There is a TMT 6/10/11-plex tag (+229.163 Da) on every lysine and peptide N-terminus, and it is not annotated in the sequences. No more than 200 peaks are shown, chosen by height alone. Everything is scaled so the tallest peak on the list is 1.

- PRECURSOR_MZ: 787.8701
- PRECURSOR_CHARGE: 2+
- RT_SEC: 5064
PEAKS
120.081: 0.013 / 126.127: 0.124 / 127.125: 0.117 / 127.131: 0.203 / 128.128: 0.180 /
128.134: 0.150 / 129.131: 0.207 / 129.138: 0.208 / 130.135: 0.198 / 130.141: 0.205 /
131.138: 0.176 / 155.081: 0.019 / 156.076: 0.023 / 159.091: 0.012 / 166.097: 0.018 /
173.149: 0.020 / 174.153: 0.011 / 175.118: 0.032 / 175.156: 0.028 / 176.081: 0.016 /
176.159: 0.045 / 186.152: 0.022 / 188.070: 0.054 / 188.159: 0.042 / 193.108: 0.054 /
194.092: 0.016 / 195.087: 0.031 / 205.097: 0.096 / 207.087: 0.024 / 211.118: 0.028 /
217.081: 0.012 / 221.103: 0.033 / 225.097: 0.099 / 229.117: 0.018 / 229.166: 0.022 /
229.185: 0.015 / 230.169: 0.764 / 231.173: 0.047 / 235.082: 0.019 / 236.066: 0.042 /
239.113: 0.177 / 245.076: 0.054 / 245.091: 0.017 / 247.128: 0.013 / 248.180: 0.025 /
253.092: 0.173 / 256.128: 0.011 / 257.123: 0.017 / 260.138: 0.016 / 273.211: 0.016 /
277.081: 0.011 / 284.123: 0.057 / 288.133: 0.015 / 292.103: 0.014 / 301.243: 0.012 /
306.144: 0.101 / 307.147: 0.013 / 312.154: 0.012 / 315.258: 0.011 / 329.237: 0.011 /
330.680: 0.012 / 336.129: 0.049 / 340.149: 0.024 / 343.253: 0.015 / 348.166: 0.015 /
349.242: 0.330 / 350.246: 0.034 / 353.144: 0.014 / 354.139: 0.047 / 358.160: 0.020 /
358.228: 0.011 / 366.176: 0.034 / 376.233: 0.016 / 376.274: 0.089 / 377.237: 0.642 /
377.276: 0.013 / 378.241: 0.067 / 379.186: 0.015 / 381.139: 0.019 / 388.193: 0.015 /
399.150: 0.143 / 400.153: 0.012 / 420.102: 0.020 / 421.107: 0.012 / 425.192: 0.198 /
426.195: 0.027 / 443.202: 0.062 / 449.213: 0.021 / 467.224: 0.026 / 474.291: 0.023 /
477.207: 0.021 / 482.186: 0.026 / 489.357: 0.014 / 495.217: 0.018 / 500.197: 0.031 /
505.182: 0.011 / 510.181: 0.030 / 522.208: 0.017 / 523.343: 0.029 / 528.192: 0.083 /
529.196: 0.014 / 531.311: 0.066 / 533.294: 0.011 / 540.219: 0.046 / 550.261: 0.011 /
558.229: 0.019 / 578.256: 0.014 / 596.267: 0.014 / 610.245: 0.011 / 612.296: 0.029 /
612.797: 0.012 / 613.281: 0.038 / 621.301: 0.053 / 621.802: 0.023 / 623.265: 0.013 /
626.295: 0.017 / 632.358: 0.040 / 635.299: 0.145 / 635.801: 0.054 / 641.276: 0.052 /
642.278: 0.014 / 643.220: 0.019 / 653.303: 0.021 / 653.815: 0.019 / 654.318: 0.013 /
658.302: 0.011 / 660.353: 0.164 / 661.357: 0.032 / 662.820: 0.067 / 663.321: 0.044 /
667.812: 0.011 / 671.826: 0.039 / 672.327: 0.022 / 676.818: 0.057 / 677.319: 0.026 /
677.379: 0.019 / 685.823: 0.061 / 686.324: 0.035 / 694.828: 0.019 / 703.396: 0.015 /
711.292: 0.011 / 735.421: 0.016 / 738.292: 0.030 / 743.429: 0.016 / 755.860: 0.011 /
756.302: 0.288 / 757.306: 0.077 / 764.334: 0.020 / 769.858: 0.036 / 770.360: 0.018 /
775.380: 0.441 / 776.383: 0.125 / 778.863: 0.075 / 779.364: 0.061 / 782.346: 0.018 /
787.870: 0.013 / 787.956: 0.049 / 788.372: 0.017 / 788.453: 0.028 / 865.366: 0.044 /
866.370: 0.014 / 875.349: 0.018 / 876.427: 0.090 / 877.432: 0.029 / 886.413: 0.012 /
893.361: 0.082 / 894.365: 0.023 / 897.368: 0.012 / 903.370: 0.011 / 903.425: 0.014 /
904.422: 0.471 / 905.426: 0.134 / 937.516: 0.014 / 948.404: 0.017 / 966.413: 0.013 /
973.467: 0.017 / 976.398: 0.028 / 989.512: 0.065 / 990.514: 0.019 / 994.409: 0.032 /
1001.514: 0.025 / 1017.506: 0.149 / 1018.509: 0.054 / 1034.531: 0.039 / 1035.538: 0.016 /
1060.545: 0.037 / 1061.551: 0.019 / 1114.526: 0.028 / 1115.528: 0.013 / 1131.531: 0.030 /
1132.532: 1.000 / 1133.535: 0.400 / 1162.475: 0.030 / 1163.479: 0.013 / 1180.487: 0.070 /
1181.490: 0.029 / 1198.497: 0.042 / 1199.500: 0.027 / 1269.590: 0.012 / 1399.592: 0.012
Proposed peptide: FPGEDELDHTW
Assignment confidence: high, 99%
Alternatives: nothing close
Modified residues: only the fixed ones | Formula: C69[13C]4H100N15[15N]O23 | Calculated monoisotopic mass: 1573.7252 Da | Precursor mass error: +0.3 ppm | Explained intensity: 77% | Cleavages seen: 10 of 10 | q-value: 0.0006 | Organism: Drosophila melanogaster | Neutral mass: 1573.726 Da | Stretches of unproven order: none
Matched peaks: 120.081 [F immonium], 126.127 [tag reporter], 127.125 [tag reporter], 127.131 [tag reporter], 128.128 [tag reporter], 128.134 [tag reporter], 129.131 [tag reporter], 129.138 [tag reporter], 130.135 [tag reporter], 130.141 [tag reporter], 131.138 [tag reporter], 155.081 [int PG], 159.091 [W immonium], 205.097 [y1], 211.118 [int HT-28], 217.081 [int ED-28], 221.103 [int HT-18], 225.097 [int DH-28], 229.117 [int LD], 230.169 [whole tag], 231.173 [whole tag iso1], 239.113 [int HT], 245.076 [int ED], 253.092 [int DH], 284.123 [int PGE], 288.133 [y2-18], 306.144 [y2], 307.147 [y2 iso1], 336.129 [int DHT-18], 340.149 [int DEL-18], 349.242 [a1], 350.246 [a1 iso1], 354.139 [int DHT], 358.160 [int DEL], 366.176 [int LDH], 377.237 [b1], 378.241 [b1 iso1], 399.150 [int PGED], 400.153 [int PGED iso1], 425.192 [y3-18], 426.195 [y3-18 iso1], 443.202 [y3], 467.224 [int LDHT], 474.291 [b2], 495.217 [int ELDH], 528.192 [int PGEDE], 529.196 [int PGEDE iso1], 531.311 [b3], 540.219 [y4-18], 558.229 [y4], 626.295 [b9-18^2], 632.358 [a4], 635.299 [b9^2], 635.801 [b9^2 iso1], 641.276 [int PGEDEL], 642.278 [int PGEDEL iso1], 653.303 [y5-18], 660.353 [b4], 661.357 [b4 iso1], 676.818 [b10-18^2], 677.319 [b10-18^2 iso1], 685.823 [b10^2], 686.324 [b10^2 iso1], 775.380 [b5], 776.383 [b5 iso1], 778.863 [precursor-18^2], 779.364 [precursor-18^2 iso1], 782.346 [y6-18], 787.870 [precursor^2], 788.372 [precursor^2 iso1], 876.427 [a6], 877.432 [a6 iso1], 886.413 [b6-18], 897.368 [y7-18], 904.422 [b6], 905.426 [b6 iso1], 989.512 [a7], 990.514 [a7 iso1], 1017.506 [b7], 1018.509 [b7 iso1], 1114.526 [b8-18], 1115.528 [b8-18 iso1], 1132.532 [b8], 1133.535 [b8 iso1], 1180.487 [y10-18], 1181.490 [y10-18 iso1], 1198.497 [y10], 1199.500 [y10 iso1], 1269.590 [b9]

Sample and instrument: Sample organism: Drosophila melanogaster. Recorded for this sample: run type: fraction series; strain: w1118; material: thorax (skeletal muscle), male; mixed conditions: age 1 week and 8 weeks; fraction: 4. The peptides come from proteins digested with trypsin. MS instrument: Orbitrap Fusion | fragmentation: HCD.